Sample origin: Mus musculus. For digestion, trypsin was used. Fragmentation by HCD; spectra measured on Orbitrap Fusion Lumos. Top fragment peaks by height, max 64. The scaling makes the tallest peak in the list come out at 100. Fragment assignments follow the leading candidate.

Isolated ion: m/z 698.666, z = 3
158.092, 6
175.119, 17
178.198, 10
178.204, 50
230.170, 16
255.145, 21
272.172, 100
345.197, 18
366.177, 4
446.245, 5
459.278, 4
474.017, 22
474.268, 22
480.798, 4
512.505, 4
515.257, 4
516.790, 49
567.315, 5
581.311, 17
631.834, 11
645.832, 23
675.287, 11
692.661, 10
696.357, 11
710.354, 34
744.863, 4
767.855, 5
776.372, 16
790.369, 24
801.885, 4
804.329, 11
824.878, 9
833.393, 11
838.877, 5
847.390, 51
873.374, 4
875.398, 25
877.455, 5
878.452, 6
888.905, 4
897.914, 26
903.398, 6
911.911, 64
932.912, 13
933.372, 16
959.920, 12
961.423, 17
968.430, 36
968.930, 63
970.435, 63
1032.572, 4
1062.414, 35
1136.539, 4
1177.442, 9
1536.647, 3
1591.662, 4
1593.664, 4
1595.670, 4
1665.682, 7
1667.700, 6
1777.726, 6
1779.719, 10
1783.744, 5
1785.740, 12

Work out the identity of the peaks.
175.119 y1+; 272.172 y2+; 515.257 y4+; 675.287 y5+; 804.329 y6+; 933.372 y7+; 1062.414 y8+; 1177.442 y9+; 767.855 y10++; 824.878 y11++; 875.398 y12++; 345.197 b1+; 446.245 b2+; 459.278 b4++; 1032.572 b5+; 516.790 b5++; 581.311 b6++; 645.832 b7++; 710.354 b8++; 790.369 b9++; 847.390 b10++; 911.911 b11++; 158.092 y1-NH3+; 255.145 y2-NH3+; 838.877 b10-NH3++; 903.398 b11-NH3++; 692.661 precursor-H2O+++; 230.170 whole tag

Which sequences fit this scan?
[TMT6plex]-DTNK[TMT6plex]DEEEC[Carbamidomethyl]NEPR 0.99